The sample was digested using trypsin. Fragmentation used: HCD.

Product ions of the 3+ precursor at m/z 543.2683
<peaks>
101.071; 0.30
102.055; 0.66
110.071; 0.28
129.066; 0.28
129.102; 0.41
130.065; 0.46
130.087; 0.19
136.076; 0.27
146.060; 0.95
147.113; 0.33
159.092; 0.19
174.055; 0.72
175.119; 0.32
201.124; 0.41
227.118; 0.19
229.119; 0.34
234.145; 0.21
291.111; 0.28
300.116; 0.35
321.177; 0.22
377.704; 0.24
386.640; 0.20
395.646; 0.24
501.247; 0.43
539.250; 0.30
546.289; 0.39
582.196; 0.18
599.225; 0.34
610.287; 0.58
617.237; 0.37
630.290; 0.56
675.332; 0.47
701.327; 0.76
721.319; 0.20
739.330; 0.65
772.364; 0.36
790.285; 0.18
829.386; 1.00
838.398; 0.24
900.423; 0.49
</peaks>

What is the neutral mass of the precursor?
The calculation (m/z − 1.00728) × 3 returns 1626.783 Da.

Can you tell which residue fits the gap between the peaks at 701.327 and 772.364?
Gap 71.037: alanine (A), residue mass 71.037.

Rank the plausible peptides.
RKWEQAGAAEYYR (99%)

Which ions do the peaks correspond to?
imm Q (101.071); imm E (102.055); imm Y (136.076); imm W (159.092); y1 (175.119); y3 (501.247); y4 (630.290); y5 (701.327); y6 (772.364); y7 (829.386); y8 (900.423)

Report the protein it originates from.
H-2 class I histocompatibility antigen, Q10 alpha chain (H2-Q10, P01898), residues 169 to 181 (not unique: other genes encoding it, 2).